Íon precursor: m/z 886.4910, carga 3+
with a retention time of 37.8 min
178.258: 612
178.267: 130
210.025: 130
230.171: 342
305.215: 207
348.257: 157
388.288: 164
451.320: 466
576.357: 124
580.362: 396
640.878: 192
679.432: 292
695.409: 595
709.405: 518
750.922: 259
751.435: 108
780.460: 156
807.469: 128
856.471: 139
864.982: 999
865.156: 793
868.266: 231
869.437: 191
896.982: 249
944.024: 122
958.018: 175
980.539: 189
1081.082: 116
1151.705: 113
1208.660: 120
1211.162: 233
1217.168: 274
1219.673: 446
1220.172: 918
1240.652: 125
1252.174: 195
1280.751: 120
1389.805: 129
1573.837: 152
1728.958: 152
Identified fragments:
mz,ion
305.22,intact tag
451.32,y1
576.36,b4^2
580.36,y2
640.88,b5^2
679.43,y3
709.41,b6^2
865.16,prec-CH4SO^3
896.98,b9^2
980.54,y5
1151.71,b4
1240.65,y7
1280.75,b5
1728.96,b9-CH4SO
Proposed sequence: (+304.21)-RK(+304.21)EEEHM(+15.99)IDWVEK(+304.21)
Match probability: 99%
PTMs: a TMTpro tag on the N-terminus, a TMTpro tag on K2, oxidation on M7 and a TMTpro tag on K13; Calculated monoisotopic mass: 2656.4465 Da; Precursor error: +1.8 ppm; Explained intensity: 35%; Source protein: ATP synthase peripheral stalk subunit b, mitochondrial (Atp5pb, Q9CQQ7); Order taken from the database: R1-E4, M7-I8

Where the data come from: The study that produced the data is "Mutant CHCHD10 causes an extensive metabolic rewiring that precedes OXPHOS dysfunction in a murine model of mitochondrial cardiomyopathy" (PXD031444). The sample was taken from Mus musculus. Sample conditions: material: heart. The proteins were cleaved with trypsin. Spectra were recorded on Orbitrap Fusion Lumos using HCD fragmentation.